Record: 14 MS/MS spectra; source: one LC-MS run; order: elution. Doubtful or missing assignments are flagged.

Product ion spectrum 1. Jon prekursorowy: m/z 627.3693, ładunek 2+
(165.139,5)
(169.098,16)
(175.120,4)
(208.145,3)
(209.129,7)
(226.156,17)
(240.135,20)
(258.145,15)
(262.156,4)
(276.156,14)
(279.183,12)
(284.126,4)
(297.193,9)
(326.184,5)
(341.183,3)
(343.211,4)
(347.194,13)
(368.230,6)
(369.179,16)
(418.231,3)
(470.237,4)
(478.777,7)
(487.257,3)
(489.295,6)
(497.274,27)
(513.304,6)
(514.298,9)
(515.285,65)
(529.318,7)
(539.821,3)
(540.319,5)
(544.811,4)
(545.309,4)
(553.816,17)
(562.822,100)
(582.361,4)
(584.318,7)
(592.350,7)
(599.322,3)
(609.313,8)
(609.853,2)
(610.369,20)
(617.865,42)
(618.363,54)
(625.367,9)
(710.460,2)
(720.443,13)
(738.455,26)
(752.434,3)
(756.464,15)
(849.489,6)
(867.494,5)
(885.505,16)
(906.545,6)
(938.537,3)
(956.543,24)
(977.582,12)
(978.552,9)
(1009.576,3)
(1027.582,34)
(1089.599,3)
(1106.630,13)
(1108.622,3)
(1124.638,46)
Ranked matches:
1) KPAEKNLVPEK via the M+1 peak | 0.80
2) KPAEKNLPVEK via the M+1 peak | 0.15
Fragment annotation for the leading candidate: 169.098 = int. PA; 208.145 = b2-H2O+; 209.129 = b2-NH3+; 226.156 = b2+; 258.145 = y2-H2O+; 276.156 = y2+; 279.183 = b3-H2O+; 297.193 = b3+; 478.777 = y8++; 489.295 = b9++; 514.298 = y9++; 544.811 = b10-H2O++; 545.309 = b10-H2O++ iso1; 553.816 = b10++; 562.822 = y10++; 617.865 = parent-H2O++; 618.363 = parent-H2O++ iso1; 938.537 = y8-H2O+; 956.543 = y8+; 977.582 = b9+; 1009.576 = y9-H2O+; 1027.582 = y9+; 1089.599 = b10-NH3+; 1106.630 = b10+; 1124.638 = y10+

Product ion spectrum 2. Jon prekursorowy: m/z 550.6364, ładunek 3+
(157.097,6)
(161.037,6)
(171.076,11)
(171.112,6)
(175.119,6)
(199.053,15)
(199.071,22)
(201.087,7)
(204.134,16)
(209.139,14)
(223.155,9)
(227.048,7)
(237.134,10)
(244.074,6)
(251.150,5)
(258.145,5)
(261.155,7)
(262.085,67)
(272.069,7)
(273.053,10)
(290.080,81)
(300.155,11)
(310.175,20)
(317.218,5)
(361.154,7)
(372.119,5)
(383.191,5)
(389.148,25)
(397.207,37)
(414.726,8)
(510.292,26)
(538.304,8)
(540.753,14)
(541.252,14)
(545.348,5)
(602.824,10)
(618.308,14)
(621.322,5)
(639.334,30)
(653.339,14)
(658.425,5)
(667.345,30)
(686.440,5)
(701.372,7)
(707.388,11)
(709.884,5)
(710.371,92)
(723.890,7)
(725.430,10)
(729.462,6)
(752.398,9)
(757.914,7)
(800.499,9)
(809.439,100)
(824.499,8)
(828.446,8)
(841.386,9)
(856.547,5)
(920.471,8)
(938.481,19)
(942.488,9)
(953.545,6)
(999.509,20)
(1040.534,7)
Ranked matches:
1) HVLLAVRND(cam)EELGK | 0.30
Fragment annotation: 204.134 = y2+; 209.139 = a2+; 237.134 = b2+; 317.218 = y3+; 538.304 = b9++; 602.824 = b10++; 667.345 = b11++; 707.388 = y12++; 723.890 = b12++; 752.398 = b13++

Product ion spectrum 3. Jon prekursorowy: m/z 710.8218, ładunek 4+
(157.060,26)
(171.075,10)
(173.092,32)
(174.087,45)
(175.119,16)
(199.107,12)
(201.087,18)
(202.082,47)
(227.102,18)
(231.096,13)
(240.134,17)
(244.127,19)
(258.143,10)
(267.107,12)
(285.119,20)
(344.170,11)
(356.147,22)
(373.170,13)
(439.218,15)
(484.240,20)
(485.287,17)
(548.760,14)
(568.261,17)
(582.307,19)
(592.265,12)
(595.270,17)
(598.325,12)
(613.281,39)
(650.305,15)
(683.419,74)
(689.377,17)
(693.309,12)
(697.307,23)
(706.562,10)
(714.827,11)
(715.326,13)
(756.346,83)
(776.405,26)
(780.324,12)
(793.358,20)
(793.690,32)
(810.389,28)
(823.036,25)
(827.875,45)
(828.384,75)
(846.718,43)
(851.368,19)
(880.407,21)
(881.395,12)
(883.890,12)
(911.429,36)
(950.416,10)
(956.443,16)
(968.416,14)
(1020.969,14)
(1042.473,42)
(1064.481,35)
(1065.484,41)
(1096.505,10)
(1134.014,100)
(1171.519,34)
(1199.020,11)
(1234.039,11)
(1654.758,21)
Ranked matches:
1) ENPAAEAEDKEPENKEM(ox)TLEEYEK via the M+1 peak | 0.55
2) ENPAAEAEDKEP(ox)ENKEMTLEEYEK via the M+1 peak | 0.35
Fragment annotation for the leading candidate: 258.143 = y2-H2O+; 439.218 = y3+; 568.261 = y4+; 697.307 = y5+; 715.326 = y11++; 793.358 = y6-NH3+; 810.389 = y6+; 828.384 = y13++; 883.890 = y14-H2O++; 911.429 = y7+

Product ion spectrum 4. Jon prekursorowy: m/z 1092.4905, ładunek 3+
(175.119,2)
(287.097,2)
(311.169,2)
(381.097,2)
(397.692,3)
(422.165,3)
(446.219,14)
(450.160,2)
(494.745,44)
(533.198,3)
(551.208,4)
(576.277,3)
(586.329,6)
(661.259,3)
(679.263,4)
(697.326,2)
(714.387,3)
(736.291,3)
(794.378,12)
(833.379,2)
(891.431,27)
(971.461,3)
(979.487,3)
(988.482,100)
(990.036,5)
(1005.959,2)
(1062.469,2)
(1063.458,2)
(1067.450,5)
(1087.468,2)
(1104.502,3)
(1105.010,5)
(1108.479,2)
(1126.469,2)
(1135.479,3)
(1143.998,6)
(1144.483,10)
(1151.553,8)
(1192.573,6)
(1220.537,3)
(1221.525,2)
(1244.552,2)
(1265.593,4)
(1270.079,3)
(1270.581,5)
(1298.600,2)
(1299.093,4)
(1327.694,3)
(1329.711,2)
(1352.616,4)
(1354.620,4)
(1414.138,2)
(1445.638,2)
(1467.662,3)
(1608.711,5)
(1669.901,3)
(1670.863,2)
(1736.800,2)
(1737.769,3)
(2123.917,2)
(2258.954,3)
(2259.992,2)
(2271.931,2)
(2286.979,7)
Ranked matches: unknown

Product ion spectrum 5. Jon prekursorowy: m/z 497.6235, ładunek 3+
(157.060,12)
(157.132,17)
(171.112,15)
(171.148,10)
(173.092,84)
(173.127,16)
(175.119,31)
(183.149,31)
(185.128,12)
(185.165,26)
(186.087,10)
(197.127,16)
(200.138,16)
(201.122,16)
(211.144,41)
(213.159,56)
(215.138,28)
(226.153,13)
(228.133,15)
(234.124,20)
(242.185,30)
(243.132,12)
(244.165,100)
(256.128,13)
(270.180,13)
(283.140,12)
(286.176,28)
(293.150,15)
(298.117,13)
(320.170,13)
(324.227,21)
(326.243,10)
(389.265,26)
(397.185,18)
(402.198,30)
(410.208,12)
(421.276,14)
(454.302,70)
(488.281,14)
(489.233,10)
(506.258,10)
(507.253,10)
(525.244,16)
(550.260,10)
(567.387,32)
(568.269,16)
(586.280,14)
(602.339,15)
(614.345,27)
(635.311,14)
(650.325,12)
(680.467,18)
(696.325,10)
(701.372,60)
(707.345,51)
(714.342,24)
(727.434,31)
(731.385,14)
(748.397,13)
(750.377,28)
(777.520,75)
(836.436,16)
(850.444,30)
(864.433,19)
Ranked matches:
1) N(deam)GKTPSQPLLPLPK | 0.95
Molecular formula: C68H115N17O20 | Intensity explained: 30%
Fragment annotation: 226.153 = y2-H2O+; 244.165 = y2+; 283.140 = b3-H2O+; 324.227 = int. PLL; 389.265 = y7++; 402.198 = b4+; 454.302 = y4+; 567.387 = y5+; 568.269 = b6-H2O+; 586.280 = b6+; 680.467 = y6+; 696.325 = b7-H2O+; 714.342 = b7+; 777.520 = y7+

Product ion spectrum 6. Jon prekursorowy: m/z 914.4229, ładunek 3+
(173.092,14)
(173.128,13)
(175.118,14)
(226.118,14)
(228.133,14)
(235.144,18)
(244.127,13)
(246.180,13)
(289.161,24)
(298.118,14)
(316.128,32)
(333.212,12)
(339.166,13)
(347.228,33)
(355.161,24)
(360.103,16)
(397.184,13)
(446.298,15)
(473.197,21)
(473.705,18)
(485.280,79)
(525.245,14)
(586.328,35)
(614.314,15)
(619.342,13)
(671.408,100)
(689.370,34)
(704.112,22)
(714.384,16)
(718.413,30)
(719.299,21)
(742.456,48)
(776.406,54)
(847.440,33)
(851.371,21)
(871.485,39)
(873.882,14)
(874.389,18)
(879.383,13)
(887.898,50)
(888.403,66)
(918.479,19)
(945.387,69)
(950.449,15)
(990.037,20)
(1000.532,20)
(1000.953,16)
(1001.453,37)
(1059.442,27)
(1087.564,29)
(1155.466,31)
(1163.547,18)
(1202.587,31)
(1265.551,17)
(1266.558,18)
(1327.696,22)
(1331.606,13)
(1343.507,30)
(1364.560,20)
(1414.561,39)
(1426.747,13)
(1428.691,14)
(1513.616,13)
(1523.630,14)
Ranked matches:
1) VYDKIVNDDTMDEDSEEAPQVTVK via the M+1 peak | 0.99
Molecular formula: C115H182N28O47S | Intensity explained: 26%
Fragment annotation: 235.144 = a2+; 246.180 = y2+; 347.228 = y3+; 360.103 = int. DED; 446.298 = y4+; 619.342 = b5+; 671.408 = y6+; 718.413 = b6+; 742.456 = y7+; 871.485 = y8+; 1000.532 = y9+; 1087.564 = y10+; 1163.547 = b10+; 1202.587 = y11+

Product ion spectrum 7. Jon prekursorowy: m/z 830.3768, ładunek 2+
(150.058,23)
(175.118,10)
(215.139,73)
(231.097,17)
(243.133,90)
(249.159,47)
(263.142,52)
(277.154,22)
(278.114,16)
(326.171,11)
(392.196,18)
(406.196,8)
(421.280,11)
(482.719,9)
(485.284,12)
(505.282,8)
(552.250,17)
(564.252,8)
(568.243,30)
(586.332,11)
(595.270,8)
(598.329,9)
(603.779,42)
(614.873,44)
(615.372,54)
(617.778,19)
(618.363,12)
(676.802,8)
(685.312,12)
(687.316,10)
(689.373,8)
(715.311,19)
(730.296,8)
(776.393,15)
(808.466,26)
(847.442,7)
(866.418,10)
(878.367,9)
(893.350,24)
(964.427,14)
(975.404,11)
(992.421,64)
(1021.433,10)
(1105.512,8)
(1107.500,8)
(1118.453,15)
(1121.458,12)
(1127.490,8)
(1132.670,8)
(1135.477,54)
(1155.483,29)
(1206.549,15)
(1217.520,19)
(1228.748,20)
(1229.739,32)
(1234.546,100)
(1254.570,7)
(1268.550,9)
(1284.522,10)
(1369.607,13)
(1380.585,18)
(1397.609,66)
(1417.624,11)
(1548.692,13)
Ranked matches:
1) LEYNYNSHNVYIM | 0.99
Molecular formula: C75H106N18O23S | Intensity explained: 50%
Fragment annotation: 150.058 = y1+; 215.139 = a2+; 243.133 = b2+; 249.159 = int. YI-CO; 263.142 = y2+; 277.154 = int. YI; 278.114 = int. YN; 406.196 = b3+; 568.243 = b9++; 617.778 = b10++; 1021.433 = b8+; 1118.453 = b9-NH3+; 1135.477 = b9+; 1206.549 = a10+; 1217.520 = b10-NH3+; 1234.546 = b10+; 1369.607 = a11+; 1380.585 = b11-NH3+; 1397.609 = b11+; 1417.624 = y11+

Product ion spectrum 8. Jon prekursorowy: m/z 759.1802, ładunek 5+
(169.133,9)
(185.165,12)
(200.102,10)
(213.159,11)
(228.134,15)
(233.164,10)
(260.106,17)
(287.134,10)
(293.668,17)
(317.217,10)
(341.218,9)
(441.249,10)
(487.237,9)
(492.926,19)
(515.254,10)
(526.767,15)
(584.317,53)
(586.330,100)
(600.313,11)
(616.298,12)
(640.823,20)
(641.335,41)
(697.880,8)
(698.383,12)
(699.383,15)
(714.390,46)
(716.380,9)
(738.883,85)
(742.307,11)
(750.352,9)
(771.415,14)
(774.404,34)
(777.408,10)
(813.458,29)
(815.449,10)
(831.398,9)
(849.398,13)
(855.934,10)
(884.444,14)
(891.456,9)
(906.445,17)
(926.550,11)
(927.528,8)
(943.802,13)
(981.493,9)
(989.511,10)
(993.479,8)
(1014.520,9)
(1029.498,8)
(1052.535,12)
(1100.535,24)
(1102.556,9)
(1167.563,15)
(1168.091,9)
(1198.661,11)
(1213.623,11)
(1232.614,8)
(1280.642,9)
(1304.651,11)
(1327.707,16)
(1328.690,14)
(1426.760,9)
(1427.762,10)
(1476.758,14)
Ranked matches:
1) GAASFTSQVIIMNHPGQIGN(deam)GYAPVLDC(cam)HTSHIAVK | 0.45
2) GAASFTSQVIIMNHPGQIGNGYAPVLDC(cam)HTSHIAVK via the M+1 peak | 0.25
3) GAASFTSQVIIMNHPGQ(deam)IGNGYAPVLDC(cam)HTSHIAVK | 0.15
Fragment annotation for the leading candidate: 200.102 = b3+; 287.134 = b4+; 317.217 = y3+; 341.218 = int. QVI; 492.926 = y13+++; 526.767 = y9++; 640.823 = y11++; 738.883 = y13++; 750.352 = b8+; 774.404 = y14++; 831.398 = b9-H2O+; 849.398 = b9+; 855.934 = y15++; 884.444 = y16++; 906.445 = y25+++; 1052.535 = y9+; 1167.563 = y10+; 1168.091 = y22++; 1280.642 = y11+; 1304.651 = b26-NH3++; 1476.758 = y13+

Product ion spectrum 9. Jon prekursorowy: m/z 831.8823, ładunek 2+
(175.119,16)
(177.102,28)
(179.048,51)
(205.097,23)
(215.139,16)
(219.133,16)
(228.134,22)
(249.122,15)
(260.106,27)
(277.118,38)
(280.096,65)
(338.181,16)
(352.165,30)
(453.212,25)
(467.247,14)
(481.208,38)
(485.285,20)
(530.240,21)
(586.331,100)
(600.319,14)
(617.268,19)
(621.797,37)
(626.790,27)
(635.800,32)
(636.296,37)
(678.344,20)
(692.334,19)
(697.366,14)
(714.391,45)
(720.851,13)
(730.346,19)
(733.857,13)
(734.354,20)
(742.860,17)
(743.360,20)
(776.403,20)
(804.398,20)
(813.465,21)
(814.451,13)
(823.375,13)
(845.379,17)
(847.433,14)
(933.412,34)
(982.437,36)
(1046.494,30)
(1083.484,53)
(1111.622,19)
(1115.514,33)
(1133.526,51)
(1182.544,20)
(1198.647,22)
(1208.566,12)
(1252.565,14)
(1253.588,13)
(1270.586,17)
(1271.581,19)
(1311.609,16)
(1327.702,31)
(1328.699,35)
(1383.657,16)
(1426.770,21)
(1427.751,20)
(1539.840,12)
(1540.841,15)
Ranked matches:
1) GFFEVTHDISHLTC(cam) | 0.99
Molecular formula: C74H107N19O23S | Intensity explained: 60%
Fragment annotation: 177.102 = a2+; 179.048 = y1+; 205.097 = b2+; 215.139 = int. LT; 249.122 = int. FE-CO; 277.118 = int. FE; 280.096 = y2+; 338.181 = int. VTH; 352.165 = b3+; 453.212 = a4+; 481.208 = b4+; 530.240 = y4+; 617.268 = y5+; 626.790 = b11-H2O++; 635.800 = b11++; 636.296 = b11++ iso1; 692.334 = b12++; 730.346 = y6+; 733.857 = b13-H2O++; 734.354 = b13-H2O++ iso1; 742.860 = b13++; 743.360 = b13++ iso1; 823.375 = parent-NH3++; 845.379 = y7+; 933.412 = b8+; 982.437 = y8+; 1046.494 = b9+; 1083.484 = y9+; 1115.514 = b10-H2O+; 1133.526 = b10+; 1182.544 = y10+; 1252.565 = b11-H2O+; 1270.586 = b11+; 1271.581 = b11+ iso1; 1311.609 = y11+; 1383.657 = b12+

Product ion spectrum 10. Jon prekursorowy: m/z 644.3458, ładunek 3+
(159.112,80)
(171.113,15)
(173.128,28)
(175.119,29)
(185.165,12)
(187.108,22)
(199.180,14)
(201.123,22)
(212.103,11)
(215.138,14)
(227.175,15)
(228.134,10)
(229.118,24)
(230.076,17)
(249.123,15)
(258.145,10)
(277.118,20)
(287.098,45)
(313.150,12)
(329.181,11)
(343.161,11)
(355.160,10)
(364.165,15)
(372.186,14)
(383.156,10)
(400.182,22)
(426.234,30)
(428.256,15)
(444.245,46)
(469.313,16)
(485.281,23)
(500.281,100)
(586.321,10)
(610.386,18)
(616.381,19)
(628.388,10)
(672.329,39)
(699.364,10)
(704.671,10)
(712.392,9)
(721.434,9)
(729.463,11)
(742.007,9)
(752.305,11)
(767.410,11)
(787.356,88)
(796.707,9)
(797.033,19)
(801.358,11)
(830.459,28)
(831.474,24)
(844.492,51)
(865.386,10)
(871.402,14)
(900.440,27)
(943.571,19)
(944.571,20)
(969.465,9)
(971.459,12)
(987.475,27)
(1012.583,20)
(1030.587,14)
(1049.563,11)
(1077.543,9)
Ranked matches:
1) KQLVFLDVSIDGDPVER via the M+1 peak | 0.99
Molecular formula: C86H140N22O28 | Intensity explained: 34%
Fragment annotation: 175.119 = y1+; 469.313 = b4+; 500.281 = y4+; 616.381 = b5+; 672.329 = y6+; 729.463 = b6+; 787.356 = y7+; 844.492 = b7+; 900.440 = y8+; 969.465 = y9-H2O+; 987.475 = y9+; 1012.583 = b9-H2O+; 1030.587 = b9+

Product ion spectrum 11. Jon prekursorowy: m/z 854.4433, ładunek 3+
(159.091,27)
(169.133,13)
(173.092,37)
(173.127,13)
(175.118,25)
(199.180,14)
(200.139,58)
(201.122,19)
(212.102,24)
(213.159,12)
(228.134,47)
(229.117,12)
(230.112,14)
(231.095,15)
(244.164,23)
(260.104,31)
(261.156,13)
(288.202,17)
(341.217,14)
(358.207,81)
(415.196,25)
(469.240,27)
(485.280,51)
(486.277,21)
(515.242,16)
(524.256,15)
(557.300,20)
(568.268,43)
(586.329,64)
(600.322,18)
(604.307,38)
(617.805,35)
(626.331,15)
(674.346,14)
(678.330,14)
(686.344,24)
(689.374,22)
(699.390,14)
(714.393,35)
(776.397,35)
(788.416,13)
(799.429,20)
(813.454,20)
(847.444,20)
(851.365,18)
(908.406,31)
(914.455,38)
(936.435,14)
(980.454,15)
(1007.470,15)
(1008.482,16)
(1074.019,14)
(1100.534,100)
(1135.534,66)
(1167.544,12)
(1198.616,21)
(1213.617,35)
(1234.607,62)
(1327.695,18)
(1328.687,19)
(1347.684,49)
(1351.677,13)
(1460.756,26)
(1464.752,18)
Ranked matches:
1) NIVATHTDGPEVLIWDIEAQPNK via the M+1 peak | 0.99
Molecular formula: C114H178N30O37 | Intensity explained: 51%
Fragment annotation: 159.091 = W immonium; 173.092 = int. AT; 200.139 = a2+; 201.122 = int. EV-CO; 212.102 = int. PN; 213.159 = int. IV; 228.134 = b2+; 229.117 = int. EV; 261.156 = y2+; 358.207 = y3+; 415.196 = int. IWD; 469.240 = y4-NH3+; 557.300 = y5+; 568.268 = b11++; 617.805 = b12++; 674.346 = b13++; 686.344 = y6+; 799.429 = y7+; 914.455 = y8+; 1100.534 = y9+; 1135.534 = b11+; 1213.617 = y10+; 1234.607 = b12+; 1347.684 = b13+

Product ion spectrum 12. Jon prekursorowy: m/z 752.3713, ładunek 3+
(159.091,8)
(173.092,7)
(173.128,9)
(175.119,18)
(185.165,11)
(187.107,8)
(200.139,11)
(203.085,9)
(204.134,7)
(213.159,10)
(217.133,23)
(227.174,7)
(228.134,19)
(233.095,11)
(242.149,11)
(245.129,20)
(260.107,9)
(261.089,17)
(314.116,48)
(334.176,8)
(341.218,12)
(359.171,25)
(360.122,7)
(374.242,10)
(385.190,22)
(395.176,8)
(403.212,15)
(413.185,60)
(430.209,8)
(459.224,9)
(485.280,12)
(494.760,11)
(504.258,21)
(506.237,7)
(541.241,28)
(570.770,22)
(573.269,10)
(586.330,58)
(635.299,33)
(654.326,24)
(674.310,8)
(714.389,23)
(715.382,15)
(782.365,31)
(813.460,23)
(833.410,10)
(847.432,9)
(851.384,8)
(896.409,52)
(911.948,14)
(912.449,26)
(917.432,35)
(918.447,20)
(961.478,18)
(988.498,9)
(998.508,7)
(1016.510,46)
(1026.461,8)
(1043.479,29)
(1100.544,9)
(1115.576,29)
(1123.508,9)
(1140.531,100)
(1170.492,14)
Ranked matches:
1) M(ox)E(me)AQLAKDVVPFNFMTPMR | 0.45
2) M(ox)EAQLAKD(me)VVPFNFMTPMR | 0.25
3) M(ox)EAQLAK(me)DVVPFNFMTPMR | 0.10
Fragment annotation for the leading candidate: 175.119 = y1+; 200.139 = int. AK; 217.133 = int. PF-CO; 233.095 = int. MT; 242.149 = int. QL; 245.129 = int. PF; 359.171 = int. PFN; 403.212 = y3+; 459.224 = b8++; 504.258 = y4+; 506.237 = int. PFNF; 570.770 = y9++; 635.299 = y5+; 674.310 = b6+; 782.365 = y6+; 896.409 = y7+; 917.432 = b8+; 1016.510 = b9+; 1026.461 = y8-NH3+; 1043.479 = y8+; 1115.576 = b10+; 1123.508 = y9-NH3+; 1140.531 = y9+

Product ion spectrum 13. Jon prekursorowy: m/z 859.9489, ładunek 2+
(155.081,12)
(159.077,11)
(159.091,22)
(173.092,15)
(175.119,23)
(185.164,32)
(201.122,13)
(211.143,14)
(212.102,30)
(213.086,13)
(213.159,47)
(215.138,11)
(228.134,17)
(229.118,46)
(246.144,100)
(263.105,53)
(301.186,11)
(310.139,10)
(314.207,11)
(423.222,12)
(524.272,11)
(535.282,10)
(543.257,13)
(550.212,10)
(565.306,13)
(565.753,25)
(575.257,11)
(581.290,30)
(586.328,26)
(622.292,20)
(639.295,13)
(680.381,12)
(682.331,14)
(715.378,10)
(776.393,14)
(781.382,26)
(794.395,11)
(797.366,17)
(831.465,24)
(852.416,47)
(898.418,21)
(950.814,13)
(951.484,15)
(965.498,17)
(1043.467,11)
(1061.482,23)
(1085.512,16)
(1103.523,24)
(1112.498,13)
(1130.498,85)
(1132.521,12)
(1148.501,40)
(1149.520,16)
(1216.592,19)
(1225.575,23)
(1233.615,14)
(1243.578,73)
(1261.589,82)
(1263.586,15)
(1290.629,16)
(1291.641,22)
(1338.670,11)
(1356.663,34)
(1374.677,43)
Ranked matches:
1) TGPPDITDTYSLLVLN | 0.99
Molecular formula: C77H123N17O27 | Intensity explained: 55%
Fragment annotation: 155.081 = int. GP; 159.077 = b2+; 185.164 = int. LV-CO; 201.122 = int. SL; 213.086 = int. PD; 213.159 = int. LV; 215.138 = int. IT; 228.134 = a3+; 229.118 = y2-NH3+; 246.144 = y2+; 310.139 = int. PPD; 314.207 = int. SLL; 423.222 = int. PPDI; 524.272 = int. PPDIT; 581.290 = b6+; 639.295 = int. PPDITD; 682.331 = b7+; 797.366 = b8+; 898.418 = b9+; 1043.467 = b10-H2O+; 1061.482 = b10+; 1130.498 = b11-H2O+; 1148.501 = b11+; 1243.578 = b12-H2O+; 1261.589 = b12+; 1356.663 = b13-H2O+; 1374.677 = b13+

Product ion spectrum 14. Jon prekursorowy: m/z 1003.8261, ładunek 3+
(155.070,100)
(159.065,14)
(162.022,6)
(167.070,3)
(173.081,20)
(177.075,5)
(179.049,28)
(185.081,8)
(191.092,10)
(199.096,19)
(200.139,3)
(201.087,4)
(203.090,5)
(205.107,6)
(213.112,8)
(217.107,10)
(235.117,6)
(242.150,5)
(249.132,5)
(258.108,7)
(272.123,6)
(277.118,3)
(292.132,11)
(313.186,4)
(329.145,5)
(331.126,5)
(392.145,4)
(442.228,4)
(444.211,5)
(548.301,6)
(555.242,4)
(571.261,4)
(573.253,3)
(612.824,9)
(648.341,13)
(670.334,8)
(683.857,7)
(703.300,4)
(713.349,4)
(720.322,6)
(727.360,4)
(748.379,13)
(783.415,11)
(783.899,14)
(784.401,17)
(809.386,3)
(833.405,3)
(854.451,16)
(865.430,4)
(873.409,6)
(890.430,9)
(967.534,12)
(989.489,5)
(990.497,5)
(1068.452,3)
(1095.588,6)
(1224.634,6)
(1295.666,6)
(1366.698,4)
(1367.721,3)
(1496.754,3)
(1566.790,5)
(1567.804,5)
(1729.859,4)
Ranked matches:
1) FQSHAVLALQEAAEAYLVGLFEDTNLC(cam) | 0.99
Molecular formula: C135H205N33O43S | Intensity explained: 44%
Fragment annotation: 179.049 = y1+; 272.123 = int. EAA; 292.132 = y2+; 313.186 = int. ALQ; 329.145 = int. QEA; 331.126 = int. DTN; 392.145 = int. FED; 442.228 = int. ALQE; 444.211 = int. DTNL; 548.301 = b10++; 571.261 = b5+; 612.824 = b11++; 648.341 = b12++; 670.334 = b6+; 683.857 = b13++; 748.379 = b14++; 783.415 = b7+; 783.899 = b15++; 784.401 = b15++ iso1; 854.451 = b8+; 865.430 = b16++; 967.534 = b9+; 1068.452 = y9+; 1095.588 = b10+; 1224.634 = b11+; 1295.666 = b12+; 1366.698 = b13+; 1566.790 = b15+; 1567.804 = b15+ iso1; 1729.859 = b16+

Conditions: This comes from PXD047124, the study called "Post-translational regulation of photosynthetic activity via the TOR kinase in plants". Taxon: Nicotiana benthamiana. Sample details: material: leaf; treatment: AZD-8055 (TOR inhibitor); dose: 10 µM. Proteins were cut into peptides with trypsin. The measurements used Q Exactive as the mass spectrometer and HCD for fragmentation.